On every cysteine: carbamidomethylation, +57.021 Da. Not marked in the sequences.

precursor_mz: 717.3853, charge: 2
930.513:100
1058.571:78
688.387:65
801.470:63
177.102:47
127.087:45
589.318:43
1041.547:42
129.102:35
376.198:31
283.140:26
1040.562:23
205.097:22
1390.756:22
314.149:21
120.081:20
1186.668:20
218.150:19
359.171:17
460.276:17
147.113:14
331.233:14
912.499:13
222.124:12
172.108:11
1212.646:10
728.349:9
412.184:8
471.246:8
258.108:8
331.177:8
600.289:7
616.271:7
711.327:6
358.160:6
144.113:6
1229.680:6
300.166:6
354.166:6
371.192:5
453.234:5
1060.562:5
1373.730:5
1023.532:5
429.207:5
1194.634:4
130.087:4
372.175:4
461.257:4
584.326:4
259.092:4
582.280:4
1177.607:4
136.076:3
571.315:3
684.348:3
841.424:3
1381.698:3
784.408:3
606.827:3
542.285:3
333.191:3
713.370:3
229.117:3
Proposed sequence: GFK(+43.01)QEIVEELAK
Confidence: high
Modifications: carbamylation on K3 | Monoisotopic mass: 1432.7562 Da | Error: -0.1 ppm | Matched intensity: 73% | Bond coverage: 10 of 11 | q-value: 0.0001 | Protein's organism: Pseudomonas aeruginosa | Measured neutral mass: 1432.756 Da | Order not fixed by the main ion series: G1-F2
Ion assignments:
immonium F: 120.08
y1-H2O: 129.10
y1-NH3: 130.09
y1: 147.11
a2: 177.10
b2: 205.10
y2: 218.15
internal-VE: 229.12
internal-QE: 258.11
internal-EE: 259.09
internal-K(+43.01)Q: 300.17
y3: 331.23
internal-EEL-H2O: 354.17
internal-VEE: 358.16
b3-NH3: 359.17
internal-QEI: 371.19
internal-EEL: 372.18
b3: 376.20
internal-K(+43.01)QE: 429.21
y4: 460.28
internal-EIVE: 471.25
y5: 589.32
y10-NH3++: 606.83
b5-NH3: 616.27
y6: 688.39
y7: 801.47
y8-H2O: 912.50
y8: 930.51
y9-H2O: 1040.56
y9-NH3: 1041.55
y9: 1058.57
y10-NH3: 1212.65
y10: 1229.68

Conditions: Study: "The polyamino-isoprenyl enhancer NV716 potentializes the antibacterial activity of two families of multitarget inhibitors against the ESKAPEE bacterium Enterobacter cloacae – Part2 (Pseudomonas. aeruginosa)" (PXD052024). Sampled organism(s): Pseudomonas aeruginosa BWHPSA046. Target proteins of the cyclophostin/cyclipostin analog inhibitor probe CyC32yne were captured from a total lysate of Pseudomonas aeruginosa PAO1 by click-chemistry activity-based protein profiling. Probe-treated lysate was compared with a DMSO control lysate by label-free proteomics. Digestion of the proteins employed trypsin. These spectra were measured on Q Exactive Plus. Fragment peaks have been charge-reduced to 1+ wherever their charge could be determined.